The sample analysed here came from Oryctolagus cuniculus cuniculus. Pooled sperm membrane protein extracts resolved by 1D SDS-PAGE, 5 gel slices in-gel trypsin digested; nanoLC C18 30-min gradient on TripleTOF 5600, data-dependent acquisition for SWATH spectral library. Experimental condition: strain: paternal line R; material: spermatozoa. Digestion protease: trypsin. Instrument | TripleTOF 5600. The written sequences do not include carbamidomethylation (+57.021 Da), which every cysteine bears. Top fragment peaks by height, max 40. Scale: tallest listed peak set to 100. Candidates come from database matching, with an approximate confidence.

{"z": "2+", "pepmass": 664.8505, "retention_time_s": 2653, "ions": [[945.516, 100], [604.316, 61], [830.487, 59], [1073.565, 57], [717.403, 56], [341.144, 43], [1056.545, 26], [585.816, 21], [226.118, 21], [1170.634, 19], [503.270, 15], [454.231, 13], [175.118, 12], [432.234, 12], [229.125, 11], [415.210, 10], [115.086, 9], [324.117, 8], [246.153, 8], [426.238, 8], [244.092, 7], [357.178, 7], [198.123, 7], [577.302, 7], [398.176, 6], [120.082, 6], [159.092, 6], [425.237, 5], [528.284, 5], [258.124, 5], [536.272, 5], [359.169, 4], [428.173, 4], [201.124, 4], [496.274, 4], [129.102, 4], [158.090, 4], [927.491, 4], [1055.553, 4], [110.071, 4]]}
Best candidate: ASPQDLLTAWAR
How sure: 99%
Could also be: n/a
Chemical formula: C59H93N17O18
Calculated mass: 1327.6884 Da
Precursor error: -1.5 ppm
Bond coverage: 10 of 11
Species: Oryctolagus cuniculus
Peak assignments: 158.090 (y1-NH3) | 159.092 (W immonium) | 175.118 (y1) | 198.123 (int. PQ-CO) | 226.118 (int. PQ) | 229.125 (y2-NH3) | 244.092 (int. QD) | 246.153 (y2) | 258.124 (int. AW) | 341.144 (int. PQD) | 357.178 (int. QDL) | 359.169 (int. TAW) | 415.210 (y3-NH3) | 428.173 (int. SPQD) | 432.234 (y3) | 454.231 (int. PQDL) | 503.270 (y4) | 528.284 (y9-H2O^2) | 577.302 (y10-NH3^2) | 585.816 (y10^2) | 604.316 (y5) | 717.403 (y6) | 830.487 (y7) | 927.491 (y8-H2O) | 945.516 (y8) | 1055.553 (y9-H2O) | 1056.545 (y9-NH3) | 1073.565 (y9) | 1170.634 (y10)